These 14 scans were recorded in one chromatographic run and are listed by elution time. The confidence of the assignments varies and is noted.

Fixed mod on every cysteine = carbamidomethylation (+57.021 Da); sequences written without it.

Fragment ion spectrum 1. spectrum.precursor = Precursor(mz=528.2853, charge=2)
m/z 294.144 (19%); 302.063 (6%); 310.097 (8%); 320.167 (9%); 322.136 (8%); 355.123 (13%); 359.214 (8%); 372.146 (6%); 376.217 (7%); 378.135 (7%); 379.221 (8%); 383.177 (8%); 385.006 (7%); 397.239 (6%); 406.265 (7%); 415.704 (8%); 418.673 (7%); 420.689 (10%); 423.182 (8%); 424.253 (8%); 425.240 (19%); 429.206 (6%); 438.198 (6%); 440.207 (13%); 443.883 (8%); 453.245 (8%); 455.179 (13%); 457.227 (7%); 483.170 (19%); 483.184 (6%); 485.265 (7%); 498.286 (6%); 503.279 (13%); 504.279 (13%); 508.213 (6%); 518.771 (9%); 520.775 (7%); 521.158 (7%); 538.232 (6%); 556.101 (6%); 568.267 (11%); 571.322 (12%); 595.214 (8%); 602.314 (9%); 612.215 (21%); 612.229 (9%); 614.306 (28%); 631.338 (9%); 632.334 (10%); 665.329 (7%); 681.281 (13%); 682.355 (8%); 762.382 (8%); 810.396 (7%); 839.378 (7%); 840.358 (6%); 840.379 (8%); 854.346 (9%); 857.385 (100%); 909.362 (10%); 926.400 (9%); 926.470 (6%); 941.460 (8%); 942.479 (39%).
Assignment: LLS(-18.01)EQQEVK
Probability: 45%
Runners-up: LLSE(-18.01)QQEVK, 45%
What each peak is (top candidate):
397.239 a4
425.240 b4
485.265 y4-H2O
503.279 y4
614.306 y5-NH3
631.338 y5
810.396 b7
942.479 y8

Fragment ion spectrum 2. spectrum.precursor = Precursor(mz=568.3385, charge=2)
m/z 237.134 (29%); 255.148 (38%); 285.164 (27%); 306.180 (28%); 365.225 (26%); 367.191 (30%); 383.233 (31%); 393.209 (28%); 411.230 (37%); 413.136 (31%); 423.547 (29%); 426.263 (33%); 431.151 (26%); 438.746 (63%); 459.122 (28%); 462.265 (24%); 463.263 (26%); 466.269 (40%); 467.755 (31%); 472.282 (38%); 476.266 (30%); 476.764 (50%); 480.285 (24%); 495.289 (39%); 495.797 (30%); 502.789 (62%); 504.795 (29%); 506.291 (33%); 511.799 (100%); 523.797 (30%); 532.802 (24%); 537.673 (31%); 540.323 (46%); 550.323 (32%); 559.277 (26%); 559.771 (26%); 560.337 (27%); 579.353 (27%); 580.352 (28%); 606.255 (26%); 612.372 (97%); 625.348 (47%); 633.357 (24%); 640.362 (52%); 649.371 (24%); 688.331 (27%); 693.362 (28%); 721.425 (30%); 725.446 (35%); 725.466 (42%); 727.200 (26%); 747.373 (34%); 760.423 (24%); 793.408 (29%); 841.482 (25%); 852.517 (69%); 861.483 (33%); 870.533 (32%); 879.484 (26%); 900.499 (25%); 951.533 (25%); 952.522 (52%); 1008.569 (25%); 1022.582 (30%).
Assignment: LVTD(-18.01)LTKVHK
Probability: 45%
Runners-up: LVT(-18.01)DLTKVHK, 45%
What each peak is (top candidate):
365.225 y3-H2O
383.233 y3
393.209 b4-H2O
411.230 b4
462.265 y8^2
495.289 b9^2
502.789 y9-H2O^2
506.291 b5-H2O
511.799 y9^2
612.372 y5
625.348 b6
725.466 y6
852.517 b8
1022.582 y9

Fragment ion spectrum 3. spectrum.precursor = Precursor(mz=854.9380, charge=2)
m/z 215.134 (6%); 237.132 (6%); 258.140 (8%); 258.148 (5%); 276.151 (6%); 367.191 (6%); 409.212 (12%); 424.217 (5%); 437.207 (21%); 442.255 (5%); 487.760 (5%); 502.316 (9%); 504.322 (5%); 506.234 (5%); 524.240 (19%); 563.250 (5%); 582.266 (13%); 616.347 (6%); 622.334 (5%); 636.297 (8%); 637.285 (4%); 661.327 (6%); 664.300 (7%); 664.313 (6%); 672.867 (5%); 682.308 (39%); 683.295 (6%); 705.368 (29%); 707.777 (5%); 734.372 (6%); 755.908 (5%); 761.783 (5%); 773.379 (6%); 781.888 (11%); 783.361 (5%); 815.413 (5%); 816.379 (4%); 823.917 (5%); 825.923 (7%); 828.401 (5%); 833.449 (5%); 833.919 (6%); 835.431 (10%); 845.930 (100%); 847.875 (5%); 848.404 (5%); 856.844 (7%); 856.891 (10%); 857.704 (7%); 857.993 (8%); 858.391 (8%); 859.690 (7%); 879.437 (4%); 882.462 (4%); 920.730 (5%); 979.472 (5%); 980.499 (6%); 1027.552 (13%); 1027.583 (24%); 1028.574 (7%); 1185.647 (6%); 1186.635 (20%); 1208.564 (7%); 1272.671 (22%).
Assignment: EAVHSGTPVTNNLLEK
Probability: 99%
PTMs: none | Monoisotopic mass: 1707.8792 Da | Bonds covered: 8 of 15 | Cleavage: one end was not made by the enzyme | Residues whose order the peaks leave open: E1-V3, G6-T7, P8-T10
What each peak is:
237.132 int(VH)
258.148 y2-H2O
276.151 y2
409.212 a4
437.207 b4
502.316 y4
506.234 b5-H2O
524.240 b5
563.250 b6-H2O
664.300 b7-H2O
682.308 b7
705.368 y13^2
773.379 b15-NH3^2
781.888 b15^2
845.930 p-H2O^2
979.472 b10
1027.583 y9
1185.647 y11
1272.671 y12

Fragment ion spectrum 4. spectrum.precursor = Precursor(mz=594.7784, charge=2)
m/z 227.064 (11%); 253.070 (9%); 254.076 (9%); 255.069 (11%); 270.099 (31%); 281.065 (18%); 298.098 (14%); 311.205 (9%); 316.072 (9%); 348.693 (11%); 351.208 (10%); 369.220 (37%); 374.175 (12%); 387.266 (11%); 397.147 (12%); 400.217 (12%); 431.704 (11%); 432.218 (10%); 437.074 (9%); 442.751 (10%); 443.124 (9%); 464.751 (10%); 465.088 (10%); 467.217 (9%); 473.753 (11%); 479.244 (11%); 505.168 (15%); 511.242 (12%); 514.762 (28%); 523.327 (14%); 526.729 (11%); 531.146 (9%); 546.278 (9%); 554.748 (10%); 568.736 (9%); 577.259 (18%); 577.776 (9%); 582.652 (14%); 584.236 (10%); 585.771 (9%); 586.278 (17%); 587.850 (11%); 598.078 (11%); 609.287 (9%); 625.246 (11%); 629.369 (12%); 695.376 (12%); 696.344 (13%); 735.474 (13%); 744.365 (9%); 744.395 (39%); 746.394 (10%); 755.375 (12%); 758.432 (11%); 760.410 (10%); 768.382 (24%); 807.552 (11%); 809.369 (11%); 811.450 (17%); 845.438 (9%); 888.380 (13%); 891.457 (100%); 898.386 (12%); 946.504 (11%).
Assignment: CHFDNQLVR
Probability: 99%
PTMs: only the fixed ones | Monoisotopic mass: 1187.5506 Da | Bonds covered: 5 of 8 | Cleavage: one end was not made by the enzyme | Residues whose order the peaks leave open: N5-Q6, L7-R9
What each peak is:
270.099 a2
298.098 b2
387.266 y3
514.762 y8^2
585.771 p-H2O^2
586.278 p-NH3^2
629.369 y5
744.395 y6
891.457 y7

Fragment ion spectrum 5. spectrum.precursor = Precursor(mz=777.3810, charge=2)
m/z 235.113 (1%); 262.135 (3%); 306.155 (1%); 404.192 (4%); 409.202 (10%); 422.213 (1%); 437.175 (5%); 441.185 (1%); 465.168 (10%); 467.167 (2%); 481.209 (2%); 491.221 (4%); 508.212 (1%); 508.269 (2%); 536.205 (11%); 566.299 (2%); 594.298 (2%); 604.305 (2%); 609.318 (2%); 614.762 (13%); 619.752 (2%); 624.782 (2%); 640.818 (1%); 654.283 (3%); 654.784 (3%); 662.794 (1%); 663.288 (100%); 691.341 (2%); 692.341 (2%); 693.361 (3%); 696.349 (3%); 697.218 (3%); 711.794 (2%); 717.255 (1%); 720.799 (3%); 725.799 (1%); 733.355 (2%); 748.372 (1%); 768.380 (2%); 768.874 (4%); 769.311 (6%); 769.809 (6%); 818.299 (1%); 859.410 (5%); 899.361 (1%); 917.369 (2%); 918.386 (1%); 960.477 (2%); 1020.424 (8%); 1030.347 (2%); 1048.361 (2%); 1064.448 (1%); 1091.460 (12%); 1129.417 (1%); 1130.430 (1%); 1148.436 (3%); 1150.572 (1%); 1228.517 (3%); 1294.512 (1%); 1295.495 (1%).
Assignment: ATGHNIVQELSPCK
Probability: 90%
PTMs: only the fixed ones | Monoisotopic mass: 1552.7668 Da | Bonds covered: 8 of 13 | Cleavage: one end was not made by the enzyme | Residues whose order the peaks leave open: A1-T2, G3-N5, P12-K14
What each peak is:
404.192 y3
481.209 b5
491.221 y4
566.299 a6
594.298 b6
604.305 y5
691.341 y12^2
693.361 b7
733.355 y6
768.380 p-H2O^2
768.874 p-NH3^2
960.477 y8
1150.572 b11

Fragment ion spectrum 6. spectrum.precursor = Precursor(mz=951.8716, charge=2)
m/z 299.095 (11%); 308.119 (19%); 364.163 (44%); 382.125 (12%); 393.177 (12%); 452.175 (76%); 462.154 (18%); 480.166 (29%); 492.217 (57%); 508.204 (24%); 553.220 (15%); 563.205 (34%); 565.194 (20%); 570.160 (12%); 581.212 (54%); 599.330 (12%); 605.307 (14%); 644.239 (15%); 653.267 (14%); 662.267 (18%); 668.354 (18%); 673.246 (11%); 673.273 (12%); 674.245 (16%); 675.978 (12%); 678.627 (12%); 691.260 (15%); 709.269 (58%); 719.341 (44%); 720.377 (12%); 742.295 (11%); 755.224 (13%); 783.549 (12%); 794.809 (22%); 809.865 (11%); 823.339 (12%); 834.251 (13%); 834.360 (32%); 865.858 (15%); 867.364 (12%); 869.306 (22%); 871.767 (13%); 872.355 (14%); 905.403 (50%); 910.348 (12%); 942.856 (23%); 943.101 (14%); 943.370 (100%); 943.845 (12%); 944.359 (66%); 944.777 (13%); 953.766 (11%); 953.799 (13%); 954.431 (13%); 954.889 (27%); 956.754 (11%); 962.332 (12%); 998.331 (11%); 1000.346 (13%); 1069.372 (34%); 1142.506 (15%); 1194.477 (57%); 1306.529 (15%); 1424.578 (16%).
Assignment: GDSGYTQCEADNLQCGK
Probability: 99%
PTMs: only the fixed ones | Monoisotopic mass: 1901.7520 Da | Bonds covered: 11 of 16 | Cleavage: one end was not made by the enzyme | Residues whose order the peaks leave open: G1-D2, S3-Y5, C15-K17
What each peak is:
299.095 b4-H2O
308.119 int(SGY)
364.163 y3
452.175 a5
462.154 b5-H2O
480.166 b5
492.217 y4
553.220 a6
563.205 b6-H2O
581.212 b6
605.307 y5
691.260 b7-H2O
709.269 b7
719.341 y6
834.360 y7
865.858 y15^2
869.306 b8
905.403 y8
942.856 p-H2O^2
943.370 p-NH3^2
998.331 b9
1069.372 b10
1194.477 y10

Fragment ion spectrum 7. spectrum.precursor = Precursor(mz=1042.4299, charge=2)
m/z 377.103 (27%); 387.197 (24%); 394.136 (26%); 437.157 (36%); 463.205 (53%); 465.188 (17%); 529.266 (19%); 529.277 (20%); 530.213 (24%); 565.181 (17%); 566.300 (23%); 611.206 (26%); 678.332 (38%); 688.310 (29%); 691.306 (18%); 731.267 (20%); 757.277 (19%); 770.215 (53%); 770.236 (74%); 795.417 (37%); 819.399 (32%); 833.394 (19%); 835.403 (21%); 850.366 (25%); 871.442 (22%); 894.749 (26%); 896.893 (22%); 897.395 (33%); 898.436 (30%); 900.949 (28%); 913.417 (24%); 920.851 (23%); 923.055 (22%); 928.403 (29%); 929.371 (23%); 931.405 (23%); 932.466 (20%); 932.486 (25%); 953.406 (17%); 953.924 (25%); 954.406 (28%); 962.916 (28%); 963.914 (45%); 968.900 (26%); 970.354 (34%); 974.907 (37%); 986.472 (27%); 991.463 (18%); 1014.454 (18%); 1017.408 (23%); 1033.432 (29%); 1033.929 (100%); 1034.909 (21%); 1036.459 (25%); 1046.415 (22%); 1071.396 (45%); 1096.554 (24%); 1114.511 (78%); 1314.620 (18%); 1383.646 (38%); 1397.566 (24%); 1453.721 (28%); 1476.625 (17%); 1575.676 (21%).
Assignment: LREECPLDTSLCTDTNC
Probability: 90%
PTMs: only the fixed ones | Monoisotopic mass: 2082.8656 Da | Bonds covered: 6 of 16 | Cleavage: one end was not made by the enzyme | Residues whose order the peaks leave open: L1-L7, S10-L11, C12-D14, T15-N16
What each peak is:
394.136 y3
770.236 y6
898.436 b7
953.406 b16^2
970.354 y8
1033.432 p-H2O^2
1071.396 y9
1114.511 b9
1314.620 b11

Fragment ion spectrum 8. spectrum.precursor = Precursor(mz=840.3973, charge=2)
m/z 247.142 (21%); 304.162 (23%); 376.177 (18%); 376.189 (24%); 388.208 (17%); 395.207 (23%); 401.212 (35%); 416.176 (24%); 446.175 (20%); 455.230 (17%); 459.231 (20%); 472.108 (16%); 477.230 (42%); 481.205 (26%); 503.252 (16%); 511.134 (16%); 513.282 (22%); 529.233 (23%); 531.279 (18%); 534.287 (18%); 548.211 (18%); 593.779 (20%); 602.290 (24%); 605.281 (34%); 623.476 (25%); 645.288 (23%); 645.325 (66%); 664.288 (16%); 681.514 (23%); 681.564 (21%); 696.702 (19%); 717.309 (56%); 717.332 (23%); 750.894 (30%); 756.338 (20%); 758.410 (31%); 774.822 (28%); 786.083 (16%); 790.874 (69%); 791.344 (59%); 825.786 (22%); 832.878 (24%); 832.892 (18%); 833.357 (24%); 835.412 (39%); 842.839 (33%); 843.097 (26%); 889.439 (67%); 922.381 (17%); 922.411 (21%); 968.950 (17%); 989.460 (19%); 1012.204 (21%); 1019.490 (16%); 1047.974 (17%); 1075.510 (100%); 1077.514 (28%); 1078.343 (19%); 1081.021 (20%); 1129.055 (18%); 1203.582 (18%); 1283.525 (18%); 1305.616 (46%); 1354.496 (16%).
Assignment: FVETQGEMINNIER
Probability: 99%
PTMs: none | Monoisotopic mass: 1678.7985 Da | Bonds covered: 9 of 13 | Cleavage: one end was not made by the enzyme | Residues whose order the peaks leave open: F1-V2, G6-E7, N11-I12, E13-R14
What each peak is:
247.142 b2
304.162 y2
376.189 b3
416.176 int(ETQG)
459.231 b4-H2O
477.230 b4
513.282 y4-H2O
531.279 y4
593.779 y10-NH3^2
602.290 y10^2
605.281 b5
645.288 b6-NH3
645.325 y5
717.332 y12^2
758.410 y6
791.344 b7
889.439 y7
922.411 b8
1075.510 y9
1203.582 y10

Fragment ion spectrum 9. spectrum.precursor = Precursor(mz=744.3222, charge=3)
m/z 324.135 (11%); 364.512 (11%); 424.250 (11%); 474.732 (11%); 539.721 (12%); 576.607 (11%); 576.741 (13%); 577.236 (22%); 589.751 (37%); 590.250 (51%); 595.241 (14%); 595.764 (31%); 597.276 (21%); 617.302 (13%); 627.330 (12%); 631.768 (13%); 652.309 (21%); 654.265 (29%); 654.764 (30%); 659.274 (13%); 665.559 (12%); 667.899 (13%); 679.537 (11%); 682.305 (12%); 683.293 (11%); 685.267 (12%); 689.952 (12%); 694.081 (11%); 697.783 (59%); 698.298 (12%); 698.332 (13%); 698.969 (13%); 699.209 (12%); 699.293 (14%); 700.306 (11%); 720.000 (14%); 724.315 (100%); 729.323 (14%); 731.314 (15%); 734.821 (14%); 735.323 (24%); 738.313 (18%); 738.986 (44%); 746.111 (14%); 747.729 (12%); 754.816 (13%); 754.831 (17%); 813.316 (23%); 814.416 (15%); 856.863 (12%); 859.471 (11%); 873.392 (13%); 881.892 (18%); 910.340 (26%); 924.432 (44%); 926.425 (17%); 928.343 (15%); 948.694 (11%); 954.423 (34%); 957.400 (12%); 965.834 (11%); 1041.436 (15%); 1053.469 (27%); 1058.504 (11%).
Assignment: WHYN(-17.03)EQSLHESLFGEESR
Probability: 25%
Runners-up: WHYNEQ(-17.03)SLHESLFGEESR, 15%; other, 60%
What each peak is (top candidate):
324.135 b2
589.751 b9^2
590.250 b9^2+i
595.764 y10^2
652.309 y11^2
654.265 b10^2
654.764 b10^2+i
697.783 b11^2
724.315 y6
738.313 p-H2O^3
910.340 b7-H2O
924.432 y8
928.343 b7
954.423 y16^2
1041.436 b8
1053.469 y9

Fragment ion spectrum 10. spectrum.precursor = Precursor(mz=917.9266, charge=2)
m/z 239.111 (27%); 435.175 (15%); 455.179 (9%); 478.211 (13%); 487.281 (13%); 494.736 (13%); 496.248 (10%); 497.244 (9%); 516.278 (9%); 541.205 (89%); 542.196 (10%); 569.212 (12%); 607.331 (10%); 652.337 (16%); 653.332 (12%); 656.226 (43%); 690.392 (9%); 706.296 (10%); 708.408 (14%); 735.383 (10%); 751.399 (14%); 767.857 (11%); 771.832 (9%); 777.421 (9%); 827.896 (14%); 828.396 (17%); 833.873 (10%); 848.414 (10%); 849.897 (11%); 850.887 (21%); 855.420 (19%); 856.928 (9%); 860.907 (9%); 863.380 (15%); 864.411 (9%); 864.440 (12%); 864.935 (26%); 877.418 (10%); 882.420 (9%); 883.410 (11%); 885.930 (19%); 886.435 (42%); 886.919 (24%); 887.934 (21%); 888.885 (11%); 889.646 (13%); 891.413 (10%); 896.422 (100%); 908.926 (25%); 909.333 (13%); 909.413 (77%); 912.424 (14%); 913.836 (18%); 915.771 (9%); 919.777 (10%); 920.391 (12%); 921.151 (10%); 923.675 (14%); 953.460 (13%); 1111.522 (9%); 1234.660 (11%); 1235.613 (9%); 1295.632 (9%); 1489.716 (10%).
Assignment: HTK(+43.01)EIVSDLIDSCM(+15.99)K
Probability: 35%
Runners-up: other, 65%
What each peak is:
239.111 b2
541.205 y4
652.337 b5
656.226 y5
751.399 b6
885.930 p-CH4SO^2
908.926 p-H2O^2
909.413 p-NH3^2
953.460 b8

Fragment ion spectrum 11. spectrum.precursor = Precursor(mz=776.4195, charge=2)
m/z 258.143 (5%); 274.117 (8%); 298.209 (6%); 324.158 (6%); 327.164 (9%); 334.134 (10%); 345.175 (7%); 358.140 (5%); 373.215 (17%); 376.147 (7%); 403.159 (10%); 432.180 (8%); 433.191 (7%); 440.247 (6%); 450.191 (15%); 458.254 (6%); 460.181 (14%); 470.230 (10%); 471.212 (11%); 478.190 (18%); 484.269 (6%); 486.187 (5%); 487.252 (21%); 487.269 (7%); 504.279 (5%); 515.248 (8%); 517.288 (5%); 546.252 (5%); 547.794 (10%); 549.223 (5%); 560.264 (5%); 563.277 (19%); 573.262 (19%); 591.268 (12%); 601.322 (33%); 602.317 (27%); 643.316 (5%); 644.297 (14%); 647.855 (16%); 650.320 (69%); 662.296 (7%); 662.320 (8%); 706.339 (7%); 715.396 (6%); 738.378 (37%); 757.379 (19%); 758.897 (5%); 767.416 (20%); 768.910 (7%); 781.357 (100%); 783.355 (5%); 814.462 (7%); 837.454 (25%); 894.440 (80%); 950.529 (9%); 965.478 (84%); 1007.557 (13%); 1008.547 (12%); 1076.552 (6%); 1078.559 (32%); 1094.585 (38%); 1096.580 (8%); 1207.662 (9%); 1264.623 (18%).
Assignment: SGLSLSGIVHPELSR
Probability: 50%
Runners-up: SGLSLSGLVHPELSR, 50%
What each peak is (top candidate):
258.143 b3
327.164 b4-H2O
345.175 b4
440.247 b5-H2O
458.254 b5
487.252 y4-NH3
504.279 y4
547.794 y10^2
601.322 y5
602.317 b7
647.855 y12^2
715.396 b8
738.378 y6
767.416 p-H2O^2
814.462 b9
837.454 y7
950.529 y8
1007.557 y9
1094.585 y10
1207.662 y11

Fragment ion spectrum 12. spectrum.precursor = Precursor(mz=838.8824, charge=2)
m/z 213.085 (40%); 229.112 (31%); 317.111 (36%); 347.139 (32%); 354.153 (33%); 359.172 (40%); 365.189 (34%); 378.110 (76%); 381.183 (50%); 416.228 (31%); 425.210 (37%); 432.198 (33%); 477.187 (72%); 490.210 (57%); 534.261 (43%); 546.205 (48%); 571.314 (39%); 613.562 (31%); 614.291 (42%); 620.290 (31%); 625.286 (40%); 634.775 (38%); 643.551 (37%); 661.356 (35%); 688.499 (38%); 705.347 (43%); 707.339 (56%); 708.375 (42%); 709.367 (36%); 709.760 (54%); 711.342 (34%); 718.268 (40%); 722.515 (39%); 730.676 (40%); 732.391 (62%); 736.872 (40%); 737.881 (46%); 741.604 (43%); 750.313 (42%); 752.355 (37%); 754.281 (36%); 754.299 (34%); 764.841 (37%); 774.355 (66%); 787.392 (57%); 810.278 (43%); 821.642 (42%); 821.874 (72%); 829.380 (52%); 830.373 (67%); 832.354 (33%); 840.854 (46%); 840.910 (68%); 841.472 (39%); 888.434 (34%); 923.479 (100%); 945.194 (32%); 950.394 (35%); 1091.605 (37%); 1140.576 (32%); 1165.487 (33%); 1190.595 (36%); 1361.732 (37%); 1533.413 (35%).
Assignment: MDMVNYTIQSLQPH
Probability: 35%
Runners-up: other, 65%
What each peak is:
378.110 b3
381.183 y3
477.187 b4
707.339 y12-NH3^2
709.367 y6
754.281 b6
764.841 y13-NH3^2
830.373 p-NH3^2
923.479 y8
950.394 b8-H2O
1165.487 b10-H2O

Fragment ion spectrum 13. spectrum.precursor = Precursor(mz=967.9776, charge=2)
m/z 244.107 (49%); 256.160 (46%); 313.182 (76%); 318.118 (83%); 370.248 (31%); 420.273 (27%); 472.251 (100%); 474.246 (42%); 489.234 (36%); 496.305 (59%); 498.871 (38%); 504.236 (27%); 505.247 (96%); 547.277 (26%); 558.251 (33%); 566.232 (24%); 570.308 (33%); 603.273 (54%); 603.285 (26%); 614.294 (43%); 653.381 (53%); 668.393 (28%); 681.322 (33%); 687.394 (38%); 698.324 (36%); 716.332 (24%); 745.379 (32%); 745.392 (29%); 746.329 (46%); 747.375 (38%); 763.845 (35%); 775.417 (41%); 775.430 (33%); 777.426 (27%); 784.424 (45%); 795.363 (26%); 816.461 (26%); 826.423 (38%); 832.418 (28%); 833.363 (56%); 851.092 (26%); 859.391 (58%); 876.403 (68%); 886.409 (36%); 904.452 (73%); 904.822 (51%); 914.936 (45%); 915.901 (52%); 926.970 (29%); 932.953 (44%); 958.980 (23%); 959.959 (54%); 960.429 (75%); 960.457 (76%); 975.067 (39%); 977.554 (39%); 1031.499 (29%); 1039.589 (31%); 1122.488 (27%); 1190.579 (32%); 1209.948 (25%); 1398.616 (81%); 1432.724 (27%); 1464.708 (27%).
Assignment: LQFN(+0.98)QLSQAELDELASK
Probability: 20%
Runners-up: LQ(+0.98)FNQLSQAELDELASK, 15%; other, 65%
What each peak is (top candidate):
504.236 b4
614.294 b5-H2O
745.392 b6
775.417 y7
832.418 b7
904.452 y8
958.980 p-H2O^2
960.457 b8
1031.499 b9
1190.579 y11

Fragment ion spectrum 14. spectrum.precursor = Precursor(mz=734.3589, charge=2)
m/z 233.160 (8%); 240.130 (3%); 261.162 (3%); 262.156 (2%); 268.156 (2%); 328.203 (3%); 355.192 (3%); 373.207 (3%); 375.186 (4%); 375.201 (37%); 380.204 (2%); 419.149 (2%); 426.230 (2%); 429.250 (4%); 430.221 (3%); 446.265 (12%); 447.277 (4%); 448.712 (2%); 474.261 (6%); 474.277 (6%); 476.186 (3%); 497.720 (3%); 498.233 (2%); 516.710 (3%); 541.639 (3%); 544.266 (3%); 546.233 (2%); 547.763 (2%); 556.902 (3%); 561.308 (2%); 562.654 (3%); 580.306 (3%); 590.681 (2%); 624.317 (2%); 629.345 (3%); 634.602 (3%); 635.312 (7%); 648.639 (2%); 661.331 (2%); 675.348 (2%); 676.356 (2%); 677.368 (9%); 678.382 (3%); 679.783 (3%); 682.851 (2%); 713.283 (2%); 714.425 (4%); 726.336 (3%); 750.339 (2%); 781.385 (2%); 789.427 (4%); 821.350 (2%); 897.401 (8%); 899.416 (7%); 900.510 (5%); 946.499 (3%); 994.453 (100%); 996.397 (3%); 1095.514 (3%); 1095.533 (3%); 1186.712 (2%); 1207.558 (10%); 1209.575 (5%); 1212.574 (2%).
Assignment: FLNVPFDSIMER
Probability: 99%
PTMs: none | Monoisotopic mass: 1466.7228 Da | Bonds covered: 6 of 11 | Cleavage: one end was not made by the enzyme | Residues whose order the peaks leave open: F1-L2, S8-R12
What each peak is:
233.160 a2
261.162 b2
375.201 b3
474.277 b4
635.312 y5
750.339 y6
897.401 y7
994.453 y8
1207.558 y10

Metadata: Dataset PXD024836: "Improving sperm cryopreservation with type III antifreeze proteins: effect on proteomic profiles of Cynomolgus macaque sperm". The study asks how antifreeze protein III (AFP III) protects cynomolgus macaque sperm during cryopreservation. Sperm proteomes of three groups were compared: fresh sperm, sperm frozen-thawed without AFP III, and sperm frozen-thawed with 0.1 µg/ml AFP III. Sample details: organism: Macaca fascicularis; material: sperm. Proteins were subjected to digestion with trypsin. MS/MS acquired on timsTOF Pro.